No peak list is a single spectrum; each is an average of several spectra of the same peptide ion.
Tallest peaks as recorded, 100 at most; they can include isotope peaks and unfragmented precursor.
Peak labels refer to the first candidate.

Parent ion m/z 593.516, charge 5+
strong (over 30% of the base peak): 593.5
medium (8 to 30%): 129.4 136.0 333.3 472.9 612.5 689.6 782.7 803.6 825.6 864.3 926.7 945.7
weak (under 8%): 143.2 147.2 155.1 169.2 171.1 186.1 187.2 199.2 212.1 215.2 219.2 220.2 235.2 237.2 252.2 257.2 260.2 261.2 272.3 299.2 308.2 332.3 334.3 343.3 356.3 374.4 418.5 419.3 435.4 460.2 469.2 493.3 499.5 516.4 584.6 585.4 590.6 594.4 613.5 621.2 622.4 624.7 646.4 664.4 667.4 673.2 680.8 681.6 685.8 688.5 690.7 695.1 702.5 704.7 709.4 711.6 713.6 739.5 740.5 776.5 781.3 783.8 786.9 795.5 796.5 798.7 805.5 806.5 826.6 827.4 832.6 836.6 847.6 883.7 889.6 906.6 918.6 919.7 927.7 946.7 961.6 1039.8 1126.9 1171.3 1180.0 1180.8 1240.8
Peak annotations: y1 +K 147.2; y3 +PV 343.3; y4 +R 499.5; y5 +I 612.5; y6 +V 711.6; y7 +N 825.6; y8 +T 926.7; y9 +L 1039.8; y10 +S 1126.9; y11 +N 1240.8; y11^2+ 621.2; y12^2+ +H 689.6; y13^3+ +V 493.3; y14^2+ +S 782.7; y15^2+ +Y 864.3; y16^2+ +Y 945.7; y20^2+ 1180.0; y20^3+ 786.9; y21^3+ +H 832.6; b2 +LG 171.1; b3 +Q 299.2; b5 +AV 469.2; b16^2+ 919.7; a2 143.2; immonium Y 136.0; y5 isotope 613.5; y8 isotope 927.7
Rank 1: LGQAVHPNEQYYSVHNSLTNVIRPVK
Confidence in the match: firm
Also possible: none
Mods: none
Bonds covered: 19 of 25
Residues whose order the peaks leave open: L1-G2, A4-V5, P7-Q10, P24-V25

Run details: Sample source (organism): Zea mays. Fragmentation: HCD. Fragment tolerance: 0.5 m/z.